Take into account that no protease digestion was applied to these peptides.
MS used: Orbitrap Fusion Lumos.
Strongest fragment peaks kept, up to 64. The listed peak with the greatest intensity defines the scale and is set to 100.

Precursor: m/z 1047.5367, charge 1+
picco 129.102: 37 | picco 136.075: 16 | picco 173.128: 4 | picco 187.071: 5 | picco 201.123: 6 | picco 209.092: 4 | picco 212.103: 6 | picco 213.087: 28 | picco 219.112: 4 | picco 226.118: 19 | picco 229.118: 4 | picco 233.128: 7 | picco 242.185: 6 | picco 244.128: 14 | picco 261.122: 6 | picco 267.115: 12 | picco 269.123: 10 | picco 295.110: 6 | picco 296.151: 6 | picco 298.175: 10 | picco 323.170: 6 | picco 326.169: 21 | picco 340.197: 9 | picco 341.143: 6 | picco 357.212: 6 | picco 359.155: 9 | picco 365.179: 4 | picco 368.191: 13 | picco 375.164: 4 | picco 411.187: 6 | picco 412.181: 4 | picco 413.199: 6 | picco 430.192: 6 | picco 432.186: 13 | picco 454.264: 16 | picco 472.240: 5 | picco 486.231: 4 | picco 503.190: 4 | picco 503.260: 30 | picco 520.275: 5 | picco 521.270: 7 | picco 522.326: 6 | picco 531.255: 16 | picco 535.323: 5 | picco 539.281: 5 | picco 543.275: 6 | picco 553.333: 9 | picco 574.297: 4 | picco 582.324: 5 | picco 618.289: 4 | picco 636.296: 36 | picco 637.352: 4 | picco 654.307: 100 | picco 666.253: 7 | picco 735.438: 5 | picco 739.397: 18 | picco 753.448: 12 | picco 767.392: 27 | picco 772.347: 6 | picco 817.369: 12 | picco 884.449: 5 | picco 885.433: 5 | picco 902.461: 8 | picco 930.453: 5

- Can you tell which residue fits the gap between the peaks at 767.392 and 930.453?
  The residue mass of tyrosine (Y) is 163.063, which matches the gap of 163.061.

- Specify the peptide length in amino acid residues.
  Residues: 9.

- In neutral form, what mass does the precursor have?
  Applying (m/z − 1.00728) × 1 yields 1046.529 Da.

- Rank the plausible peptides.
  #1 (-17.03)-QLADKDLYV - 99%

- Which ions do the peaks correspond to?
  {"immonium Y": 136.075, "int. KDL": 357.212, "int. DKD": 359.155, "b4": 411.187, "int. ADKD": 430.192, "int. DKDL": 472.240, "int. KDLY": 520.275, "b5-18": 521.270, "b5": 539.281, "b6-18": 636.296, "y5": 637.352, "b6": 654.307, "a7": 739.397, "b7": 767.392, "a8": 902.461, "b8": 930.453}

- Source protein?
  Outer dense fiber protein 2 (ODF2, Q5BJF6, Homo sapiens), residues 426 to 434.

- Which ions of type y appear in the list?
  y5.

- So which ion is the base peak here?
  Identity of m/z 654.307: b6 - the first 6 residues (QLADKD), charge 1+.